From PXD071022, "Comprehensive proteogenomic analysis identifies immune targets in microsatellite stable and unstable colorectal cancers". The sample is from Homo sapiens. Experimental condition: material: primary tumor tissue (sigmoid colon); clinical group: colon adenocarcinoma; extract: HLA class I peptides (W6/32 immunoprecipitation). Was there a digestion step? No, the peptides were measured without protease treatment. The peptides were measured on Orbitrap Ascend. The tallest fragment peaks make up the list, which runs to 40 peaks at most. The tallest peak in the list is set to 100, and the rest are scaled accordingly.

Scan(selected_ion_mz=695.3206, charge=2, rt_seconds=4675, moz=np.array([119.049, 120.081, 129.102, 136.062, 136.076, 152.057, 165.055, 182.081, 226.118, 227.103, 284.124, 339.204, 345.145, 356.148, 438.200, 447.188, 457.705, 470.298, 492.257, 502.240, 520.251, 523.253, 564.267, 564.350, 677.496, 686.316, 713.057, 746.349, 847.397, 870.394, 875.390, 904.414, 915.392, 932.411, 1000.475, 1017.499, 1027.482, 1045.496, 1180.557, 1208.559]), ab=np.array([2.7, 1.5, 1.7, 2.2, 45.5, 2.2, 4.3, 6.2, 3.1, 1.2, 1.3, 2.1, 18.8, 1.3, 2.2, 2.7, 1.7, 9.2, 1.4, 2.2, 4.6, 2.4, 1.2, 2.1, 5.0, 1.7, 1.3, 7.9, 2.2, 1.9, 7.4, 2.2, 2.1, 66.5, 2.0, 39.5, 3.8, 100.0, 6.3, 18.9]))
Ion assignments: y1 (182.081), y2 (345.145), y7 (870.394), b4 (520.251), b6 (746.349), b7 (875.390), b7^2 (438.200), b8 (932.411), b9 (1045.496), b9^2 (523.253), b10 (1208.559), b4-18 (502.240), b8-17 (915.392), b8-18^2 (457.705), b9-18 (1027.482), a4 (492.257), a7 (847.397), a8 (904.414), a9 (1017.499), a10 (1180.557), prec-18^2 (686.316), int. PE (227.103), int. PEE (356.148), imm. F (120.081), imm. Y (136.076)
Suggested sequence: REFSPEEGLYY
Confidence in the match: 99%
PTMs: none; Molecular formula: C64H88N14O21; Error: +1.3 ppm; Share of listed intensity explained: 89%; Protein match: Erythroid differentiation-related factor 1 (EDRF1, Q3B7T1); Position in protein: 926-936